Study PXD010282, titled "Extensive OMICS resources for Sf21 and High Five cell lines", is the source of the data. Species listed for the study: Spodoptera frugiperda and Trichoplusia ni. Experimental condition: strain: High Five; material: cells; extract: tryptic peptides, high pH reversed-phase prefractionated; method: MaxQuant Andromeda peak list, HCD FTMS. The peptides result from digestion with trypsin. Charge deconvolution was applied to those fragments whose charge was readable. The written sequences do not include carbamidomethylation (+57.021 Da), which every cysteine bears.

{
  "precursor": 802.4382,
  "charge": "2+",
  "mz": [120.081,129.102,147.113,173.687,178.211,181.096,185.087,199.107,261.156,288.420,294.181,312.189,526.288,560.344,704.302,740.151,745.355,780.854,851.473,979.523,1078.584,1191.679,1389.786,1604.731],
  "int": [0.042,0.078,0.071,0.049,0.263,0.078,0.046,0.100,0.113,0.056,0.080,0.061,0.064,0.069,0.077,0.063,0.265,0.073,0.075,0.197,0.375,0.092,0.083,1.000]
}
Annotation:
y1 +K	147.113
y2 +N	261.156
y5 +SIV	560.344
y7 +QY	851.473
y8 +Q	979.523
y9 +V	1078.584
y10 +L	1191.679
y12 +PT	1389.786
b5	526.288
y1-H2O	129.102
Candidate sequences:
* VDPTLVQQYSIVNK (0.99)
Modifications: none
Formula: C72H118N18O23
Calculated mass: 1602.8617 Da
Mass error: +0.1 ppm
Intensity explained: 35%
Bond coverage: 8 of 13
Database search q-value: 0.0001
Taxon: Trichoplusia ni